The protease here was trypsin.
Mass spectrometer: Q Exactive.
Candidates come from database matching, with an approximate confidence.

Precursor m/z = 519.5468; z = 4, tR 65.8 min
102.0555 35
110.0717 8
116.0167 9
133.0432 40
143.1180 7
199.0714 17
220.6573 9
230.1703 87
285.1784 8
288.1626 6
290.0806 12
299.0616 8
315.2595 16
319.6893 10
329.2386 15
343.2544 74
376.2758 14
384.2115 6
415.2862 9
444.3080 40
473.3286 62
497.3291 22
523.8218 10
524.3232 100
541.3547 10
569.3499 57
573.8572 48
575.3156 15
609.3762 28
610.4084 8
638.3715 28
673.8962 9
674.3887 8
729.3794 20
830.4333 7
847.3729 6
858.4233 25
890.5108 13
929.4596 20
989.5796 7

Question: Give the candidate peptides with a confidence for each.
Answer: (+229.16)-LPEC(+57.02)EAVC(+57.02)GK(+229.16)PK(+229.16) (very high, 99%)

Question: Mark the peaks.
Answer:
376.28 y1
473.33 y2
444.31 y4²⁺
524.32 y5²⁺
573.86 y6²⁺
609.38 y7²⁺
673.90 y8²⁺
343.25 b1
569.35 b3
729.38 b4
858.42 b5
929.46 b6
315.26 a1
541.35 a3
830.43 a5
290.08 EC(+57.02) internal
415.29 GK(+229.16) internal
575.32 C(+57.02)GK(+229.16) internal
674.39 VC(+57.02)GK(+229.16) internal
102.06 Imm-E
133.04 Imm-C(cam)
230.17 tag ion

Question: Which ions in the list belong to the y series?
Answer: y1, y2, y4, y5, y6, y7 and y8.